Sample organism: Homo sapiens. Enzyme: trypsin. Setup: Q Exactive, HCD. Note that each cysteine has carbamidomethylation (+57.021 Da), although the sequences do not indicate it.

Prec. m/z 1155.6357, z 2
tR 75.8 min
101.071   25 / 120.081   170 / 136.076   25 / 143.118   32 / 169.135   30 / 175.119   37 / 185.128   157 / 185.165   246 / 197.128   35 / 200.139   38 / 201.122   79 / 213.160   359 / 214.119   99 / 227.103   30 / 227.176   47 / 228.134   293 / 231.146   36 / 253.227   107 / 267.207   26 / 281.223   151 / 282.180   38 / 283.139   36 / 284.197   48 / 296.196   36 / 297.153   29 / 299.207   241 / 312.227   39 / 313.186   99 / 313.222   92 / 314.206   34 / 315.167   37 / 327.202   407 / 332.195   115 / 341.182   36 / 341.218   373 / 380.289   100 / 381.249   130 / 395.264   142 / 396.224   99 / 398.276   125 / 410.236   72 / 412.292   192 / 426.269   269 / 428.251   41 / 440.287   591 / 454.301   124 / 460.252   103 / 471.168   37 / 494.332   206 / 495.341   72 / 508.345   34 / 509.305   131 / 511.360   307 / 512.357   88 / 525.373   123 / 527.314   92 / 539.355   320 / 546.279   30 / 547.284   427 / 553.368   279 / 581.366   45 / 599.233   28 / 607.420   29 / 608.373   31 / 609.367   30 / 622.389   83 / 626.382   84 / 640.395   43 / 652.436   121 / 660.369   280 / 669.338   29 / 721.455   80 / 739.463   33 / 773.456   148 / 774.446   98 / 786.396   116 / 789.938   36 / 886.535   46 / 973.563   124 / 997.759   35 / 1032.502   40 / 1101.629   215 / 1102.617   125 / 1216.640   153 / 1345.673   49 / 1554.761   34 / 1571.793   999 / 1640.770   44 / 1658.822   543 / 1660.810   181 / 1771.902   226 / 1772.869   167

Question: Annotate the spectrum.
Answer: 101.071 is imm(Q); 120.081 is imm(F); 185.128 is y1; 185.165 is a2; 201.122 is internal LS; 213.160 is b2; 214.119 is internal VGG; 227.103 is internal PE; 227.176 is internal LL; 228.134 is internal GGL; 284.197 is internal GLL; 296.196 is internal LLS-H2O; 312.227 is b3; 313.186 is internal VVGG; 314.206 is internal LLS; 315.167 is y2-NH3; 327.202 is internal VGGL; 332.195 is y2; 341.218 is internal GGLL; 398.276 is a5; 426.269 is b5; 460.252 is y3; 471.168 is internal PEED; 511.360 is a6; 539.355 is b6; 547.284 is y4; 652.436 is b7; 660.369 is y5; 721.455 is b8-H2O; 739.463 is b8; 773.456 is y6; 786.396 is y13^2; 886.535 is y7; 973.563 is y8; 1101.629 is y9; 1216.640 is y10; 1554.761 is y13-NH3; 1571.793 is y13; 1658.822 is y14; 1771.902 is y15

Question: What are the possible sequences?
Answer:
1) LVVGGLLSPEEDQSLLLSQFR(+10.01) | 99%

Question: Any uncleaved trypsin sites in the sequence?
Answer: It has none.